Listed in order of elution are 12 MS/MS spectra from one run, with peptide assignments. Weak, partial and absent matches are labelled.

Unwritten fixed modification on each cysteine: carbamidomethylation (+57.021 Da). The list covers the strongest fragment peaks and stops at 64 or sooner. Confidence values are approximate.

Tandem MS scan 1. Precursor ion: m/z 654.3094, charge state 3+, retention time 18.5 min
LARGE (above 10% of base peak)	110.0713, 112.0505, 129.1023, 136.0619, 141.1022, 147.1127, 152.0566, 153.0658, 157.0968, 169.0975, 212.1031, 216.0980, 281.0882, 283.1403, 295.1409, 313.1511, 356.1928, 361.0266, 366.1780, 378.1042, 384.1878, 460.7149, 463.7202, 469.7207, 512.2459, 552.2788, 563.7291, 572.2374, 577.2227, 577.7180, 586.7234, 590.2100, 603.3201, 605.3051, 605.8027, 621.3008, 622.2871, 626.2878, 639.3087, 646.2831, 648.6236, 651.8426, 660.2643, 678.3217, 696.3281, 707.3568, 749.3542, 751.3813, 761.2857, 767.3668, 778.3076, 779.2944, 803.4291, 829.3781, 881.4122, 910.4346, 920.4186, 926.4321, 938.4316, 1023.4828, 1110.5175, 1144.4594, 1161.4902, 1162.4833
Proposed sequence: ERDPAGPQSPPPDQDAQR (probable)
Monoisotopic mass: 1959.9035 Da; Precursor error: +1.5 ppm; Explained intensity: 30%
Fragment matches:
internal GPQ: 283.1403
internal PQS-H2O: 295.1409
internal PQS: 313.1511
b(9)-H2O 2+: 460.7149
y(8) 2+: 463.7202
b(9) 2+: 469.7207
y(9) 2+: 512.2459
b(6): 626.2878
y(7): 829.3781
a(9): 910.4346
b(9)-H2O: 920.4186
y(8): 926.4321
b(9): 938.4316
y(9): 1023.4828
y(10): 1110.5175

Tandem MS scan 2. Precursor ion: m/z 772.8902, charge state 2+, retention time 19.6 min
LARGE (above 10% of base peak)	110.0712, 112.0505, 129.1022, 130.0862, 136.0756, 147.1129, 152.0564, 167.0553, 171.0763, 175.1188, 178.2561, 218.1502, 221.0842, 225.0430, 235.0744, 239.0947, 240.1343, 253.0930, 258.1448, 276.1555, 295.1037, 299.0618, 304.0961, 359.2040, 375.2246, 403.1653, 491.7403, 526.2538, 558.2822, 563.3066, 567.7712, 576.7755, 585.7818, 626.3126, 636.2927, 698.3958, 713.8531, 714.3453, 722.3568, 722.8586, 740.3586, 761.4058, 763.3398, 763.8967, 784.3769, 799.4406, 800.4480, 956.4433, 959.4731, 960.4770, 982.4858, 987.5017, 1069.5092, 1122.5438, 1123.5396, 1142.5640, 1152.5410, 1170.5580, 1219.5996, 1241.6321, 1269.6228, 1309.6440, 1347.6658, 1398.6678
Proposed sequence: LRQCPEPTSTVEK (confident)
Monoisotopic mass: 1543.7664 Da; Precursor error: -0.4 ppm; Explained intensity: 45%
Fragment matches:
y(1)-H2O: 129.1022
y(1)-NH3: 130.0862
y(1): 147.1129
y(2)-H2O: 258.1448
y(2): 276.1555
y(3): 375.2246
b(8) 2+: 491.7403
b(9)-H2O 2+: 526.2538
b(4): 558.2822
y(5): 563.3066
b(10)-H2O 2+: 576.7755
b(10) 2+: 585.7818
b(11)-H2O 2+: 626.3126
y(7): 761.4058
b(6): 784.3769
b(8): 982.4858
y(9): 987.5017
b(9): 1069.5092
a(10): 1142.5640
b(10)-H2O: 1152.5410
b(10): 1170.5580
a(11): 1241.6321
b(11): 1269.6228
b(12): 1398.6678
Probably mixed in: SM(+15.99)SVYCTPNKPSR/2 at m/z 771.86, with y(1) 175.1188, b(2) 235.0744, y(3) 359.2040, y(6) 698.3958, y(7) 799.4406, y(8) 959.4731, y(9) 1122.5438

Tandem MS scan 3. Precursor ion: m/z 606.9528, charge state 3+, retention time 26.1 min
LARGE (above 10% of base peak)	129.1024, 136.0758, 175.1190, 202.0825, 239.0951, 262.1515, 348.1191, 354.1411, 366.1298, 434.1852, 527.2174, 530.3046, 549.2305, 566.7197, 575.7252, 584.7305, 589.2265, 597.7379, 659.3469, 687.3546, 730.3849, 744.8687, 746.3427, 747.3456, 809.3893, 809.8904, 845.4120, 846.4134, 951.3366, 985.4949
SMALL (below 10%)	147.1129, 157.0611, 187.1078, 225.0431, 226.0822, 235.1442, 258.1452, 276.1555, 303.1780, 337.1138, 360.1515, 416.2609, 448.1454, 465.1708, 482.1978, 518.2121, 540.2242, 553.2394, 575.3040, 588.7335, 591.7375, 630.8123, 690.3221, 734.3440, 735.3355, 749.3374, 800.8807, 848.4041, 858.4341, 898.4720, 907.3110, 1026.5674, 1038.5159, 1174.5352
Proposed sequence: SNEDLRQQNSELEEK (probable)
Monoisotopic mass: 1817.8391 Da; Precursor error: -1.4 ppm; Explained intensity: 14%
Fragment matches:
y(1)-H2O: 129.1024
y(1): 147.1129
b(2): 202.0825
y(2)-H2O: 258.1452
y(2): 276.1555
y(10) 2+: 630.8123
y(11) 2+: 687.3546
y(12) 2+: 744.8687
y(13)-NH3 2+: 800.8807
y(13) 2+: 809.3893
y(13) 2+ M+1: 809.8904
y(7): 848.4041

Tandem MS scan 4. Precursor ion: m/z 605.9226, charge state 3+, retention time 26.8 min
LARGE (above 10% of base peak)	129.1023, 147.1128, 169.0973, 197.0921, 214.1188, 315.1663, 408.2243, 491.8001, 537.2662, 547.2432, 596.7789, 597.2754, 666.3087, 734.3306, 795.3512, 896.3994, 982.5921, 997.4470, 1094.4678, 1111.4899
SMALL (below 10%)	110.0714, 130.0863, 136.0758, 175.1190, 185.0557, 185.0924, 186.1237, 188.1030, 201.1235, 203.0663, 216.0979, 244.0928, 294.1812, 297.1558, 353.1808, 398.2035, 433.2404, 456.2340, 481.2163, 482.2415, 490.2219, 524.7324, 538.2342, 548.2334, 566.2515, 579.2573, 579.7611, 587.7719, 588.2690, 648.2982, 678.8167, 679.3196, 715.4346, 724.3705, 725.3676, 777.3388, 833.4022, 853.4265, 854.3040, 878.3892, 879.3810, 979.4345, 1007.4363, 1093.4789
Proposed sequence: DDDNSEEGFHTIHSGR (possible)
Fragment matches:
immonium H: 110.0714
y(1): 175.1190
a(2): 203.0663
y(4): 456.2340
y(12) 2+: 678.8167
y(12) 2+ M+1: 679.3196
Probably mixed in: VNTTEEENFK/2 at m/z 605.78, with y(1) 147.1128, b(2) 214.1188, y(2) 294.1812, b(3) 315.1663, y(3) 408.2243, y(4) 537.2662, y(5) 666.3087, y(6) 795.3512, y(7) 896.3994, y(8) 997.4470, y(9) 1111.4899

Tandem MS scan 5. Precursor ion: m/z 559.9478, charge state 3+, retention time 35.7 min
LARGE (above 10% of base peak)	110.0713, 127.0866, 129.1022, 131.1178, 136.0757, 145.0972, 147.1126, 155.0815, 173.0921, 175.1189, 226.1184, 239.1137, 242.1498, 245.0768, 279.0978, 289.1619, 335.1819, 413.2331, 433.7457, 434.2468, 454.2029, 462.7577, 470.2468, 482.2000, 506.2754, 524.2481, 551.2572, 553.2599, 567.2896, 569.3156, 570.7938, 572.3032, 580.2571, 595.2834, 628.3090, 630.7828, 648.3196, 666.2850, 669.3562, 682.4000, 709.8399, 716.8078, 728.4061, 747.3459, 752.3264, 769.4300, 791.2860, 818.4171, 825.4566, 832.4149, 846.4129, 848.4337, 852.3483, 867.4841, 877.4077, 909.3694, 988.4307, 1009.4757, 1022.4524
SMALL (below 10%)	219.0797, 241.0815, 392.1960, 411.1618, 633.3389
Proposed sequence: RAM(+15.99)LDSGVYPPGSPSK (probable)
Monoisotopic mass: 1676.8192 Da; Precursor error: +1.4 ppm; Explained intensity: 23%
Fragment matches:
y(1)-H2O: 129.1022
immonium Y: 136.0757
y(1): 147.1126
y(7) 2+: 335.1819
y(6): 572.3032
y(7): 669.3562
b(7): 747.3459
a(8): 818.4171
y(8): 832.4149
b(8): 846.4129
b(9): 1009.4757

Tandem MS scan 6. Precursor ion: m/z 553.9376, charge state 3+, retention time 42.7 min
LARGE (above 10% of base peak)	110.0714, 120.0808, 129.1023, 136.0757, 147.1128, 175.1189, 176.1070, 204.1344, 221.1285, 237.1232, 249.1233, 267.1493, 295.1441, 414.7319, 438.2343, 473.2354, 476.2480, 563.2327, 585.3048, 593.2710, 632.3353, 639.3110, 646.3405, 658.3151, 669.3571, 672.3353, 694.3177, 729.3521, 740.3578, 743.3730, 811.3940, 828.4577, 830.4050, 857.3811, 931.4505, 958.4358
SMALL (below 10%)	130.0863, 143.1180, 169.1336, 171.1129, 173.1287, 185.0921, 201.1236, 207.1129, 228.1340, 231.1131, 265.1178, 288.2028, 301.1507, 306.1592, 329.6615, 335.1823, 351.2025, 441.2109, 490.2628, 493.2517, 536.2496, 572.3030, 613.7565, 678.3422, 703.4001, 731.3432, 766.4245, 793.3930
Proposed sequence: KSDAAQGATSASFSFGK (confident)
Monoisotopic mass: 1658.7900 Da; Precursor error: +0.6 ppm; Explained intensity: 36%
Fragment matches:
immonium F: 120.0808
y(1)-H2O: 129.1023
y(1)-NH3: 130.0863
y(1): 147.1128
y(3) 2+: 176.1070
y(2): 204.1344
b(5) 2+: 237.1232
b(6) 2+: 301.1507
b(7) 2+: 329.6615
y(3): 351.2025
y(4): 438.2343
b(5): 473.2354
y(5): 585.3048
b(7): 658.3151
y(6): 672.3353
b(8): 729.3521
y(7): 743.3730
b(9): 830.4050
y(9): 931.4505
Probably mixed in: FTYTGTEMR/2 at m/z 553.25, with y(1) 175.1189, b(2) 249.1233, y(2) 306.1592, y(4) 536.2496, y(5) 593.2710, y(6) 694.3177, y(7) 857.3811, y(8) 958.4358

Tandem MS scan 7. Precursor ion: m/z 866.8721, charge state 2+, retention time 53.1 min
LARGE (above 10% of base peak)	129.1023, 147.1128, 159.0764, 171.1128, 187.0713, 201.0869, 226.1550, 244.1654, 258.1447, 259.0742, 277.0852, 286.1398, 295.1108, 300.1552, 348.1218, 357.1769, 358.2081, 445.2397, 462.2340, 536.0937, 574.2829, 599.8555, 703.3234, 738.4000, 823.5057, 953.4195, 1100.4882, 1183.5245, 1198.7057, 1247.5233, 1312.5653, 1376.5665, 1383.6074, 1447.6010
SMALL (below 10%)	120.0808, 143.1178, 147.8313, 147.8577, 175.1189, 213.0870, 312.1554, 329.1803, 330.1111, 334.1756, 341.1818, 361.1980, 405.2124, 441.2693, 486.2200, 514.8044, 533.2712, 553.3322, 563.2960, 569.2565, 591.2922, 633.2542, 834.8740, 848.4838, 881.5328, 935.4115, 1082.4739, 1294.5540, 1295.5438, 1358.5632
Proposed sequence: GEVAEM(+15.99)FSYEESNPK (confident)
Monoisotopic mass: 1731.7298 Da; Precursor error: -0.1 ppm; Explained intensity: 71%
Fragment matches:
immonium F: 120.0808
y(1)-H2O: 129.1023
internal VA-CO: 143.1178
y(1): 147.1128
a(2): 159.0764
internal VA: 171.1128
b(2): 187.0713
internal AE: 201.0869
y(2)-H2O: 226.1550
y(2): 244.1654
a(3): 258.1447
internal EM(+15.99)-H2O: 259.0742
internal EM(+15.99): 277.0852
b(3): 286.1398
internal M(+15.99)F: 295.1108
internal EVA: 300.1552
a(4): 329.1803
internal AEM(+15.99)-H2O: 330.1111
y(3)-NH3: 341.1818
internal AEM(+15.99): 348.1218
b(4): 357.1769
y(3): 358.2081
y(4): 445.2397
b(5): 486.2200
b(6)-CH4SO: 569.2565
y(5): 574.2829
b(6): 633.2542
y(6): 703.3234
precursor-CH4SO 2+: 834.8740
y(8)-H2O: 935.4115
y(8): 953.4195
y(9)-H2O: 1082.4739
y(9): 1100.4882
y(10)-CH4SO: 1183.5245
y(10): 1247.5233
y(11)-CH4SO: 1312.5653
y(11)-H2O: 1358.5632
y(11): 1376.5665
y(12)-CH4SO: 1383.6074
y(12): 1447.6010

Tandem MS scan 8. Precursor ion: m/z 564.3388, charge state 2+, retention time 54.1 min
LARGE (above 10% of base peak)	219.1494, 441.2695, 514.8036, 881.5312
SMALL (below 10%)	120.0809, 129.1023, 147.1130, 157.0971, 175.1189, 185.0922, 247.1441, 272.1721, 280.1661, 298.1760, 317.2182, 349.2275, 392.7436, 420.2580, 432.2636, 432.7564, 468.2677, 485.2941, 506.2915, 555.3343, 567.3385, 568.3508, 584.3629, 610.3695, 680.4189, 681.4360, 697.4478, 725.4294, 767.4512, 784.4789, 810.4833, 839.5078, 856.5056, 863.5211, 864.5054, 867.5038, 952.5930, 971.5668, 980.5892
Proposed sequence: KASGTVRRPR (probable)
Monoisotopic mass: 1126.6683 Da; Precursor error: -4.7 ppm; Explained intensity: 12%
Fragment matches:
y(1): 175.1189
y(2): 272.1721
y(6) 2+: 392.7436
b(9)-H2O 2+: 468.2677
precursor-H2O 2+: 555.3343
y(4)-NH3: 567.3385
y(4): 584.3629
y(6)-NH3: 767.4512
y(6): 784.4789
b(8): 856.5056

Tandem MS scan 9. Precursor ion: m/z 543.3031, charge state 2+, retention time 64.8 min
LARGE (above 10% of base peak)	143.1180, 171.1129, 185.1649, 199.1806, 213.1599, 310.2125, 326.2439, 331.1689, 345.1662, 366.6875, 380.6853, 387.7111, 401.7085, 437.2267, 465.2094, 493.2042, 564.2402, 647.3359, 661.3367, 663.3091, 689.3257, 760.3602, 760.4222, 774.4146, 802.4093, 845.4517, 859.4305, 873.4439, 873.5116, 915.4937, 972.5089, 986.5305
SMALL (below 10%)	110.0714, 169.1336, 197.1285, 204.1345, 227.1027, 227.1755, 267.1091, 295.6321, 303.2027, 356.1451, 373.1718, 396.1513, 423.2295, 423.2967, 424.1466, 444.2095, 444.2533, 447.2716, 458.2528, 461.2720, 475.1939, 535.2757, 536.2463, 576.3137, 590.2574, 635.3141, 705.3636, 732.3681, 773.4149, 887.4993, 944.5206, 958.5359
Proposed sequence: (+42.01)-KPEEISRGK (possible)
Fragment matches:
a(1): 143.1180
b(1): 171.1129
y(2): 204.1345
y(4): 447.2716
y(8) 2+: 458.2528
y(8): 915.4937
Probably mixed in: LVLLGESAVGK/2 at m/z 543.33, with b(2) 213.1599, y(3) 303.2027, b(3) 326.2439, y(5) 461.2720, y(7) 647.3359, y(8) 760.4222, y(9) 873.5116

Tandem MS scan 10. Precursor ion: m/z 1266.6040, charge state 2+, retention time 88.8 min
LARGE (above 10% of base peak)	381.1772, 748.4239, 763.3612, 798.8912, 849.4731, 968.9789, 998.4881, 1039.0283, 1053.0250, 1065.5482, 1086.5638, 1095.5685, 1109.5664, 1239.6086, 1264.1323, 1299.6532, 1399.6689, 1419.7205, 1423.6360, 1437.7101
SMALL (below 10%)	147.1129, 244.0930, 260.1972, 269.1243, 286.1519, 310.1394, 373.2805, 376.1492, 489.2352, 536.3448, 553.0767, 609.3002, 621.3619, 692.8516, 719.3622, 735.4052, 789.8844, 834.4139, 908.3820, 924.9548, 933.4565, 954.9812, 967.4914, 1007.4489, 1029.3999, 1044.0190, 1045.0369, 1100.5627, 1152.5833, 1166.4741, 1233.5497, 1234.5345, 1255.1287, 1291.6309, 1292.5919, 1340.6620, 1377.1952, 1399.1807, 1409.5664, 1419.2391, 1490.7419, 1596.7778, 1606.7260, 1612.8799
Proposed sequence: DQLVTQLQWQENGPASSNTPYR (possible); ALDEFRSKYENECECQLVLK at M+1 (unlikely)
More than one sequence is compatible with the scan.
Fragment matches for the leading candidate:
b(2): 244.0930
b(9)-NH3: 1095.5685
y(12): 1292.5919
y(14): 1606.7260

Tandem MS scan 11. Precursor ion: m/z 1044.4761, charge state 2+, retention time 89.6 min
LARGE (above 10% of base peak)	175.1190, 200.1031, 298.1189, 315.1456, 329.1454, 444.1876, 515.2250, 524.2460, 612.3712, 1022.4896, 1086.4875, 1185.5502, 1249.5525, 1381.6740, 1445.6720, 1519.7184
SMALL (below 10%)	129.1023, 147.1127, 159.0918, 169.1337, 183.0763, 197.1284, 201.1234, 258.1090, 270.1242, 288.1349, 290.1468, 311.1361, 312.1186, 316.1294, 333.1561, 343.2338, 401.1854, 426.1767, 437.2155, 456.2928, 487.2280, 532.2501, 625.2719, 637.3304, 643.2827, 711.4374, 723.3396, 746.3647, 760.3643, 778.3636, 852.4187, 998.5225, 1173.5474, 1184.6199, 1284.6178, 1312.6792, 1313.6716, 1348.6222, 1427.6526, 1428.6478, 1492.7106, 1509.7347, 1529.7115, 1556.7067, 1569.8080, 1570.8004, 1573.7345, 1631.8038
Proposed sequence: AQEWQPVYSM(+15.99)SQLSFDR (confident)
Monoisotopic mass: 2086.9418 Da; Precursor error: -2.0 ppm; Explained intensity: 80%
Fragment matches:
immonium W: 159.0918
internal PV-CO: 169.1337
y(1): 175.1190
b(2)-NH3: 183.0763
internal PV: 197.1284
b(2): 200.1031
internal LS: 201.1234
internal QE: 258.1090
internal EW-CO: 288.1349
y(2): 290.1468
internal EW-H2O: 298.1189
b(3)-H2O: 311.1361
b(3)-NH3: 312.1186
internal WQ: 315.1456
internal EW: 316.1294
b(3): 329.1454
internal QEW-H2O: 426.1767
y(3): 437.2155
internal QEW: 444.1876
a(4): 487.2280
b(4): 515.2250
y(4): 524.2460
y(5): 637.3304
b(5): 643.2827
y(12) 2+: 723.3396
y(13)-H2O 2+: 778.3636
y(7): 852.4187
y(9)-CH4SO: 1022.4896
y(9): 1086.4875
y(10)-CH4SO: 1185.5502
y(10): 1249.5525
y(11)-CH4SO: 1284.6178
y(11): 1348.6222
y(12)-CH4SO: 1381.6740
y(12)-H2O: 1427.6526
y(12)-NH3: 1428.6478
y(12): 1445.6720
y(13)-CH4SO: 1509.7347
y(13)-NH3: 1556.7067
y(13): 1573.7345

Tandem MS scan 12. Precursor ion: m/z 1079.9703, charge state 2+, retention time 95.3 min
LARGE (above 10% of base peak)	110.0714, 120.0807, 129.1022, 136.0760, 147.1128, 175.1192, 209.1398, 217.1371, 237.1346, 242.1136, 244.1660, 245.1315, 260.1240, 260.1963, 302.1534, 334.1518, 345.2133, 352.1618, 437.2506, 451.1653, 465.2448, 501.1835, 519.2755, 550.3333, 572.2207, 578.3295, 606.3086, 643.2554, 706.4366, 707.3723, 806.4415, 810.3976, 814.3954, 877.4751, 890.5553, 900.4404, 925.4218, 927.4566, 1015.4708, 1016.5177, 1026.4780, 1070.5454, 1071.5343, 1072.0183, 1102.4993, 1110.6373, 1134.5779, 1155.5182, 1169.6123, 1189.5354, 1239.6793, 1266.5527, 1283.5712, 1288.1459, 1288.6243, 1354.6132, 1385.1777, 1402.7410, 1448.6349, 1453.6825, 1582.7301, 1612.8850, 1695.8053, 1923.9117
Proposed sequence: IMGFDFCVSSSNPSEQEPK (confident)
Monoisotopic mass: 2157.9347 Da; Precursor error: -4.0 ppm; Explained intensity: 17%
Fragment matches:
immonium F: 120.0807
y(1)-H2O: 129.1022
y(1): 147.1128
a(2): 217.1371
y(2): 244.1660
b(2): 245.1315
b(3): 302.1534
y(7): 814.3954
y(9): 1015.4708
y(10): 1102.4993
y(11): 1189.5354
y(13): 1448.6349
Probably mixed in: ISRVEAEDLGVYYCFQGSHVPYTFGGGTK/3 at m/z 1079.85, with b(8) 900.4404, y(9) 927.4566, b(10) 1070.5454, b(11) 1169.6123

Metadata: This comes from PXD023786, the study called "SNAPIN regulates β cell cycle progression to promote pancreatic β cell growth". The material is from Mus musculus. The study asks how SNAPIN promotes pancreatic beta cell growth. Flag-tagged SNAPIN or an empty vector was expressed in mouse Min6 beta cells and immunoprecipitated with Flag beads in triplicate, and the bound proteins were identified by LC-MS/MS to find SNAPIN-interacting proteins. Recorded for this sample: strain: Min6; material: pancreatic beta cell line cells; treatment: anti-Flag pull-down; extract: Flag immunoprecipitation eluate. The digesting enzyme was trypsin. For these measurements the instrument was Orbitrap Fusion Lumos and fragmentation was done by HCD.